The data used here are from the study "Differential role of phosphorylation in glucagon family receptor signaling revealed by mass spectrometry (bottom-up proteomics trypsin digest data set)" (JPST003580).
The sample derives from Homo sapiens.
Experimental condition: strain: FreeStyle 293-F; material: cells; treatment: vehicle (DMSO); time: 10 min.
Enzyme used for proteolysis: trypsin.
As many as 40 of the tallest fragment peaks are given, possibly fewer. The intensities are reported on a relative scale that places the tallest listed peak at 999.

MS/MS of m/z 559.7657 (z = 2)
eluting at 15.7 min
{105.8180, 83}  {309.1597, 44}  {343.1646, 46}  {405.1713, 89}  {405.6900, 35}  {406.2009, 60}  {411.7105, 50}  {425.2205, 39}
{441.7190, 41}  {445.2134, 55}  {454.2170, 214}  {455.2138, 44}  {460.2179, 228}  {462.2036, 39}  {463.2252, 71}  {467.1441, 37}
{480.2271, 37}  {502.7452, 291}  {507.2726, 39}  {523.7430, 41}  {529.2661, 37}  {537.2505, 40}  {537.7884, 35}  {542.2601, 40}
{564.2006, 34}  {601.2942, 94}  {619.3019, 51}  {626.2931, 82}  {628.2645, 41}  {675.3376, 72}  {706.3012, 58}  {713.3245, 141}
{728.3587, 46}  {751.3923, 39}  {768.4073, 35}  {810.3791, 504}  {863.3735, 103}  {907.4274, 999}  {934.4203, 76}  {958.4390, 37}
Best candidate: (+57.02)-GPPPSYGGSSR
P(correct): 90%
Not ruled out: none close
Chemical formula: C47H71N15O17
Explained intensity: 61%
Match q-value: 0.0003
Measured neutral mass: 1117.517 Da
Residues the ladder does not order: G8-R11
Peak identities: b3 309.1597, y8++ 405.6900, b4 406.2009, y5-H2O 445.2134, y9++ 454.2170, y5 463.2252, y10++ 502.7452, internal PPPSY 542.2601, y6 626.2931, b7 713.3245, y8 810.3791, y9 907.4274